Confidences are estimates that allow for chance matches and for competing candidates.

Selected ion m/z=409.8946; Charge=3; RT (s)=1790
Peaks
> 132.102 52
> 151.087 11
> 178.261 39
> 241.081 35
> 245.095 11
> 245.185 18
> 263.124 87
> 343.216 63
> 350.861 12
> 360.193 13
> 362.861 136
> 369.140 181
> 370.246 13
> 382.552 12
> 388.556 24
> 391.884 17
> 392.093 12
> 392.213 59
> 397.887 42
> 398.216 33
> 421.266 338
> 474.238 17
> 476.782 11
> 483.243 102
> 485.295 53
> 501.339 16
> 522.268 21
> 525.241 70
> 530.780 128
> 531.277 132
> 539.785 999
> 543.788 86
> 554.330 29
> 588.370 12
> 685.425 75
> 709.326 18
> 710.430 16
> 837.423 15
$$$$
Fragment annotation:
m/z 132.102: y1
m/z 245.185: y2
m/z 501.339: y4
m/z 588.370: y5
m/z 685.425: y6
m/z 343.216: y6^2
m/z 421.266: y7^2
m/z 485.295: y8^2
m/z 476.782: y8-NH3^2
m/z 241.081: b2-H2O
m/z 369.140: b3-H2O
m/z 525.241: b4-H2O
m/z 263.124: b4-H2O^2
m/z 709.326: b6-H2O
m/z 837.423: b7-H2O
m/z 483.243: b8-H2O^2
m/z 539.785: b9-H2O^2
m/z 370.246: int(KQL)
m/z 554.330: int(PSKQL)
What it could be:
1) EEQRPSKQLL (confident)
Share of listed intensity explained: 73% | Cleavages seen: 7 of 9 | Protein match: Nuclear receptor-interacting protein 1 (NRIP1, P48552) | Location: 646-655 | Observed mass: 1226.662 Da

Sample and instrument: Origin (species): Homo sapiens. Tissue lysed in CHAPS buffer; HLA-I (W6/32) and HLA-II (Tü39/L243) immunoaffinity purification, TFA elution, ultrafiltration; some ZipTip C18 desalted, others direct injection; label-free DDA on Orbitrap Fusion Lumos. Conditions of this sample: material: brain tumor tissue; clinical group: medulloblastoma; extract: HLA class I immunoprecipitation (W6/32). The analysis was done without digesting the sample with a protease. Acquisition: CID on Orbitrap Fusion Lumos.